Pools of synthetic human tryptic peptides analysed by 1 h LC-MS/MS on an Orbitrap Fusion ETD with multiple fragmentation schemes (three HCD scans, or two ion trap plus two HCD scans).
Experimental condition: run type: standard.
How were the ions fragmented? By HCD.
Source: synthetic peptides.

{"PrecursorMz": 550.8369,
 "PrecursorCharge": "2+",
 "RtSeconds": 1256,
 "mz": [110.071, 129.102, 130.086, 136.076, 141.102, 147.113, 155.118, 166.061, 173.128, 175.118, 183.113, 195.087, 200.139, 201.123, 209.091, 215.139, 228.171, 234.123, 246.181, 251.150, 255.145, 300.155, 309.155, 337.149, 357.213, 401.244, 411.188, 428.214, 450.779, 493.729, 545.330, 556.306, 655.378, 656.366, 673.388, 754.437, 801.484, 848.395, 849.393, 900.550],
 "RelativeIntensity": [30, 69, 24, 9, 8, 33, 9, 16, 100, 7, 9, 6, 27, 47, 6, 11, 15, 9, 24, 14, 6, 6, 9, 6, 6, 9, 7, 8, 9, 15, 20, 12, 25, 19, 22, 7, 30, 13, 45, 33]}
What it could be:
* TVVKQGLEVK [99%]
Calculated mass: 1099.6601 Da | Explained intensity: 65% | Backbone bonds with an ion: 6 of 9 | Precursor neutral mass: 1099.659 Da | Stretches of unproven order: T1-V2, G6-E8
What each peak is: y(1)-H2O 129.102, y(1)-NH3 130.086, y(1) 147.113, a(2) 173.128, b(2)-H2O 183.113, b(2) 201.123, y(2)-H2O 228.171, y(2) 246.181, int(GLE) 300.155, y(3)-H2O 357.213, y(7)++ 401.244, int(QGLE) 428.214, y(8)++ 450.779, y(5) 545.330, y(6)-H2O 655.378, y(6)-NH3 656.366, y(6) 673.388, y(7) 801.484, y(8) 900.550